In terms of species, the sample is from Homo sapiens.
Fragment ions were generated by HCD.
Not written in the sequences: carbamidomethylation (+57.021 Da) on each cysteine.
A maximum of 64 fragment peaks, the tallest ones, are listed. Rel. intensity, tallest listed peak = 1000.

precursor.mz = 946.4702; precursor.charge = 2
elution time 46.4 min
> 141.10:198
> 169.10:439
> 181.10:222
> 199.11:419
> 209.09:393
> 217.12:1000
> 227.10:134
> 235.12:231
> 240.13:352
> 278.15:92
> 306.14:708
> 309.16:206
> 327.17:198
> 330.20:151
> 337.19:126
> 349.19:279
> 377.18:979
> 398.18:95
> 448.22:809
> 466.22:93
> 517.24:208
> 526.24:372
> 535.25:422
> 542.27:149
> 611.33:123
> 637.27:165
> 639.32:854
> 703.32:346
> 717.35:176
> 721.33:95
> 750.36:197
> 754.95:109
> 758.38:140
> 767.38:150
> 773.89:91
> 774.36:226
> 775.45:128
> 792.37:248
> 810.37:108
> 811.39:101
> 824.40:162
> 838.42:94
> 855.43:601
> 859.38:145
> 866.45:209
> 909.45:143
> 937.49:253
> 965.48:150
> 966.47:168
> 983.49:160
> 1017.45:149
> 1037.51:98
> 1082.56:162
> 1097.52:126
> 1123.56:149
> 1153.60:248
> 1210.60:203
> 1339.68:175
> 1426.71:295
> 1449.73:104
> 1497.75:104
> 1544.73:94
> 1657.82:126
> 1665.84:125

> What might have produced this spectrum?
- EPPAASWAVQPHYQLPT: 99%

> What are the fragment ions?
mz,ion
217.12,y2
330.20,y3
758.38,y6
855.43,y7
983.49,y8
1082.56,y9
1153.60,y10
1339.68,y11
1426.71,y12
1497.75,y13
1665.84,y15
227.10,b2
466.22,b5
810.37,b8
909.45,b9
1037.51,b10
838.42,b15++
965.48,y8-H2O
966.47,y8-NH3
209.09,b2-H2O
306.14,b3-H2O
377.18,b4-H2O
448.22,b5-H2O
535.25,b6-H2O
721.33,b7-H2O
792.37,b8-H2O
1544.73,b14-H2O
1657.82,b15-H2O
199.11,a2
141.10,PA-CO internal
169.10,PA internal
235.12,PH internal
240.13,PAA internal
327.17,PAAS internal
337.19,PPAA internal
398.18,PHY internal
526.24,QPHY internal
542.27,HYQL internal
639.32,PHYQL internal

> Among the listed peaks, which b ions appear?
b2, b5, b8, b9, b10 and b15.

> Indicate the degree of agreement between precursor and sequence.
Error in ppm: -0.3 (calculated m/z 946.4705).

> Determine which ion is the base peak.
m/z 217.12 is labelled y2, which refers to the last 2 residues (PT), charge 1+.

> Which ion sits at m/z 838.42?
Identity of m/z 838.42: b15++ - the first 15 residues (EPPAASWAVQPHYQL), charge 2+.